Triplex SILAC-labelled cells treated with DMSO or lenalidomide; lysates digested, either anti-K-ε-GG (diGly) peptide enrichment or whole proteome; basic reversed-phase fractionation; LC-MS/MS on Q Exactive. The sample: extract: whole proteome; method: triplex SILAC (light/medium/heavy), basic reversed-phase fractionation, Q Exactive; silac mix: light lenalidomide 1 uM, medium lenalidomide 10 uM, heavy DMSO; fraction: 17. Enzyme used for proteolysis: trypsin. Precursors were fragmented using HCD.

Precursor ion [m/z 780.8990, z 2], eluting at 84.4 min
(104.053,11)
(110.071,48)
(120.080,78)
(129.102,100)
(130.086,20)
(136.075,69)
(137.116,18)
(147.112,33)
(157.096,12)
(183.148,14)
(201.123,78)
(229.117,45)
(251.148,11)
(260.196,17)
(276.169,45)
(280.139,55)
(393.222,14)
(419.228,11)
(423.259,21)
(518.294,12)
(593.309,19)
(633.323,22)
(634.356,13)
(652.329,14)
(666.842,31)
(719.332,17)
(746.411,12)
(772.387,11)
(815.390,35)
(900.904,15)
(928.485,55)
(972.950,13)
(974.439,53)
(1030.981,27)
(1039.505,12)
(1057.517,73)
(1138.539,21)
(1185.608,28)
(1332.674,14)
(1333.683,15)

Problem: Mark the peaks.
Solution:
mz,ion
147.11,y1
260.20,y2
423.26,y3
652.33,y5
815.39,y6
1057.52,y8
1185.61,y9
593.31,y9++
1332.67,y10
666.84,y10++
229.12,b2
633.32,b5
746.41,b6
1138.54,b9
129.10,y1-H2O
130.09,y1-NH3
1039.51,y8-H2O
201.12,a2
772.39,precursor-NH3++
276.17,int. FK
518.29,int. IFKE
120.08,Imm-F
136.08,Imm-Y
1333.68,y10 isotope

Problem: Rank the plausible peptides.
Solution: DIFKELYNDYLK 99%

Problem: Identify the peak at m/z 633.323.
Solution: You are looking at b5 at m/z 633.323, which corresponds to the first 5 residues (DIFKE), charge 1+.

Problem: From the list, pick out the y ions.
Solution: y1, y2, y3, y5, y6, y8, y9 and y10.

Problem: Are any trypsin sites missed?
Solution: 1 left uncut: after K4.